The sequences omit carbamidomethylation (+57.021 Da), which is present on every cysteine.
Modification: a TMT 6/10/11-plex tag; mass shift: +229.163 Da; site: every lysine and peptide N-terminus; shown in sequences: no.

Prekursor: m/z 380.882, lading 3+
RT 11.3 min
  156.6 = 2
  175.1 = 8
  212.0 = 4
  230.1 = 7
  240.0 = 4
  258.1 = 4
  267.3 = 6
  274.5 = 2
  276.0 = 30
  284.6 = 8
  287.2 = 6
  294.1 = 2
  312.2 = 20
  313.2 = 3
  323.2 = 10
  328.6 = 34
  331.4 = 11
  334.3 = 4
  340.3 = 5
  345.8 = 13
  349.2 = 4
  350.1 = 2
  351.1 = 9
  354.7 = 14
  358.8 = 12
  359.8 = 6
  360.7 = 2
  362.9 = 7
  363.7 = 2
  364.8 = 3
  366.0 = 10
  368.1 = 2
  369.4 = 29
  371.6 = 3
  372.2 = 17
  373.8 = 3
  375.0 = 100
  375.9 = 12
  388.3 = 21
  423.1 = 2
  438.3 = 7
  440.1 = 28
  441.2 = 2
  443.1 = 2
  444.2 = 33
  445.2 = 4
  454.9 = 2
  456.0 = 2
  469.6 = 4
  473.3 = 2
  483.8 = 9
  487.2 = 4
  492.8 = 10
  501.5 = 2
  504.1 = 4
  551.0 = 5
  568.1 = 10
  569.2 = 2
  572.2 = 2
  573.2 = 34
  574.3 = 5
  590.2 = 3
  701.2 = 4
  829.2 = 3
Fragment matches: {"y1": 175.1, "y4++": 284.6, "y2": 312.2, "y5++": 349.2, "b4++": 351.1, "p-H2O+++": 375.0, "y3-NH3": 423.1, "y3": 440.1, "y3 13C": 441.2, "b2": 444.2, "b2 13C": 445.2, "b6++": 483.8, "y4": 568.1, "y4 13C": 569.2, "b3": 573.2, "b3 13C": 574.3, "b4": 701.2}
Peptide matches:
#1 TLEQQHR (confidence 99%)
Modifications: only the fixed ones; Formula: C45[13C]4H82N15[15N]O15; Explained intensity: 45%; From protein: Thioredoxin domain-containing protein 11 (Txndc11, Q8K2W3); Location: 841-847; Measured neutral mass: 1139.624 Da

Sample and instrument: Origin (species): Mus musculus. Proteins were subjected to digestion with trypsin. Spectra were acquired by CID fragmentation. Fragment tolerance: 0.5 m/z.